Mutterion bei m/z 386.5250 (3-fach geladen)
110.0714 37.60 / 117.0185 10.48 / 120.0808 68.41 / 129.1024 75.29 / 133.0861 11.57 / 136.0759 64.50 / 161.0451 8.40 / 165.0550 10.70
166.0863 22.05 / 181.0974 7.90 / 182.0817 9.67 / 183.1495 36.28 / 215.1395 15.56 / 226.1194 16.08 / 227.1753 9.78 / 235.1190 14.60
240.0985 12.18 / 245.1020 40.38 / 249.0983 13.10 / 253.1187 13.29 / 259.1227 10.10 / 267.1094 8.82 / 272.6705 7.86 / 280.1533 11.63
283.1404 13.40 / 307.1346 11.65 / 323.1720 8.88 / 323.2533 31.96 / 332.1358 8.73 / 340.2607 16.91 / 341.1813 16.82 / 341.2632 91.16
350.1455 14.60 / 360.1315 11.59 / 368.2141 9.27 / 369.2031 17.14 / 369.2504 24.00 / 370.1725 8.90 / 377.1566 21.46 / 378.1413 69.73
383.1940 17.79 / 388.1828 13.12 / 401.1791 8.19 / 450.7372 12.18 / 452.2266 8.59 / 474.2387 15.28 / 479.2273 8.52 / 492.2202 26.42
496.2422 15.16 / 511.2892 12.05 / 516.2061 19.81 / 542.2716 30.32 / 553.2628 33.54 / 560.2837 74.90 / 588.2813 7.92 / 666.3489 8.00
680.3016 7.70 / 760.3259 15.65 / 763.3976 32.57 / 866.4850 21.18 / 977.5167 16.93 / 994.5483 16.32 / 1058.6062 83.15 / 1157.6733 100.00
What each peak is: 166.09 (y1); 253.12 (y2); 496.24 (y4); 553.26 (y5); 666.35 (y6); 763.40 (y7); 450.74 (y8(2+)); 492.22 (b4); 240.10 (b2-18); 377.16 (b3-18); 378.14 (b3-17); 588.28 (b5-17); 760.33 (b7-17); 383.19 (internal-PIGD); 388.18 (internal-GDKS); 511.29 (internal-PIGDK); 110.07 (immonium H); 120.08 (immonium F)
Suggested sequence: QEHPIGDKSF (99%)
PTMs: none
Formula: C51H76N14O17
Explained intensity: 29%
Backbone bonds with an ion: 7 of 9
Source protein: Ras GTPase-activating protein 3 (RASA3, Q14644)
Measured neutral mass: 1156.553 Da
Residues the ladder does not order: Q1-E2, D7-K8

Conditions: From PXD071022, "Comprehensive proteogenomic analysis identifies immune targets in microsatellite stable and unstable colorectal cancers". The sample was obtained from Homo sapiens. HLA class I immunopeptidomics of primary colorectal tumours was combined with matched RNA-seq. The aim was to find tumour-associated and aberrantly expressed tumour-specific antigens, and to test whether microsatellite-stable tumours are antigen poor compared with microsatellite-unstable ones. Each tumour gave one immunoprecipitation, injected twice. Recorded for this sample: material: primary tumor tissue (colon); clinical group: colorectal signet ring cell carcinoma; extract: HLA class I peptides (W6/32 immunoprecipitation). Enzyme field: none; sample not digested. The data come from Orbitrap Ascend.